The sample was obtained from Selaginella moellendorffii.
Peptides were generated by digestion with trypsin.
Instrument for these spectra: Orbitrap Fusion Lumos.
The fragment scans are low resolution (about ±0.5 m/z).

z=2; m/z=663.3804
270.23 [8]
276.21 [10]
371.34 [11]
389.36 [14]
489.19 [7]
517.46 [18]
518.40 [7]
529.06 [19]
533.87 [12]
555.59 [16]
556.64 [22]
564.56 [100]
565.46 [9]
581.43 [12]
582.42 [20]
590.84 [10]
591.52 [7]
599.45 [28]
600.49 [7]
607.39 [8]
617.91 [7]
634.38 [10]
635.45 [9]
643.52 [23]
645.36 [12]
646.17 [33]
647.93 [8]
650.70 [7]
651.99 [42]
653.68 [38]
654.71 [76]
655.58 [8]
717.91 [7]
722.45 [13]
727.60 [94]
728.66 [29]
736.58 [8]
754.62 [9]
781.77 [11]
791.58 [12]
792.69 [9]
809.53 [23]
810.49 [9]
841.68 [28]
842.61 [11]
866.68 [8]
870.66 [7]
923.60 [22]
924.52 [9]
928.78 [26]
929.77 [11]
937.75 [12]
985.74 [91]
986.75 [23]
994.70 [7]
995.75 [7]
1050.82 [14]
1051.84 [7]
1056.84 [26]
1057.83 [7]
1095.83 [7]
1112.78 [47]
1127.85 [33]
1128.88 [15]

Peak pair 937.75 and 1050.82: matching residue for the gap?
The residue mass of leucine or isoleucine (L/I) is 113.08, which matches the gap of 113.07.

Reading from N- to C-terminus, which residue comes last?
Arginine (R)

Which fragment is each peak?
270.23 = b3, 276.21 = y2, 389.36 = y3, 517.46 = y4, 518.40 = y4 M+1, 529.06 = y10^2+, 564.56 = y11^2+, 581.43 = b7-H2O, 582.42 = b7-NH3, 599.45 = b7, 600.49 = b7 M+1, 654.71 = precursor-H2O^2+, 727.60 = y6, 728.66 = y6 M+1, 791.58 = b9-H2O, 809.53 = b9, 810.49 = b9 M+1, 841.68 = y7, 842.61 = y7 M+1, 928.78 = y8, 929.77 = y8 M+1, 937.75 = b10, 985.74 = y9, 986.75 = y9 M+1, 1050.82 = b11, 1051.84 = b11 M+1, 1056.84 = y10, 1057.83 = y10 M+1, 1127.85 = y11, 1128.88 = y11 M+1

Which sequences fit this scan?
#1 VVAAGSNPIQITR | very high, 99%

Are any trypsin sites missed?
No site was missed.

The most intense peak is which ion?
The ion observed at m/z 564.56 is y11^2+. It represents the last 11 residues (AAGSNPIQITR), charge 2+.

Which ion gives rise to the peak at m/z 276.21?
The peak at m/z 276.21 is y2: the last 2 residues (TR), charge 1+.